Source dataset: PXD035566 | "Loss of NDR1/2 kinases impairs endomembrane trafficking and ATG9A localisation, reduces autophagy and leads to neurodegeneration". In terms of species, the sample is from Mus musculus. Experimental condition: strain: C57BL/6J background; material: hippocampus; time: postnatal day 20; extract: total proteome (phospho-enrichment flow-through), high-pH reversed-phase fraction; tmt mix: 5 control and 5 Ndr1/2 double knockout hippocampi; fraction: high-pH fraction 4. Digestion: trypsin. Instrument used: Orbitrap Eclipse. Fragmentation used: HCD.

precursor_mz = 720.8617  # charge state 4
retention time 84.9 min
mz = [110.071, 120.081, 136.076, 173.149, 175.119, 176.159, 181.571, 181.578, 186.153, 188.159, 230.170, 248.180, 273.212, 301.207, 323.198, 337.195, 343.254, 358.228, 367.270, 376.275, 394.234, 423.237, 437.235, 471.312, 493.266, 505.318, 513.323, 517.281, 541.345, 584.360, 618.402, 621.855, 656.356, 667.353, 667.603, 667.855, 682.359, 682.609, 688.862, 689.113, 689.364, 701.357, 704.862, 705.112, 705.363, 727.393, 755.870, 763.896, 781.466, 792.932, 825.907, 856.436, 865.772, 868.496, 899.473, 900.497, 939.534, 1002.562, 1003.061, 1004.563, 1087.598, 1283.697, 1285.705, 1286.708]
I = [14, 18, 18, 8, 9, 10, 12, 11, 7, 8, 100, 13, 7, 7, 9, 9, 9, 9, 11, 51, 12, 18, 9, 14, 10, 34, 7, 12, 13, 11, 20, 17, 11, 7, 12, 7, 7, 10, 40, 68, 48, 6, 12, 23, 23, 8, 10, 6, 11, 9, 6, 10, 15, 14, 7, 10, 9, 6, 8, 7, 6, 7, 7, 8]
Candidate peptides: {"(+229.16)-ASERAEM(+15.99)M(+15.99)ELNDRFASYIEK(+229.16)": 0.99}
Modified residues: a TMT 6/10/11-plex tag on the N-terminus, oxidation on M7, oxidation on M8 and a TMT 6/10/11-plex tag on K20 | Calculated monoisotopic mass: 2879.4199 Da | Error: -0.8 ppm | Explained intensity: 45% | Backbone bonds with an ion: 12 of 19 | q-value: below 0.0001 | Taxon: Mus musculus | Observed mass: 2879.418 Da | Order not fixed by the main ion series: S2-E3, A5-E6, M7-E9, L10-D12, R13-F14
Peaks accounted for: 120.081 (Imm-F), 136.076 (Imm-Y), 230.170 (intact tag), 273.212 (a_1), 301.207 (b_1), 337.195 (b_4^2), 376.275 (y_1), 437.235 (b_6^2), 505.318 (y_2), 517.281 (b_3), 618.402 (y_3), 621.855 (y_8^2), 656.356 (b_4-NH3), 704.862 (p-CH4SO^4), 705.112 (p-CH4SO^4 isotope), 705.363 (p-CH4SO^4 2nd isotope), 727.393 (b_5-NH3), 781.466 (y_4), 792.932 (y_11^2), 856.436 (b_6-NH3), 868.496 (y_5), 939.534 (y_6)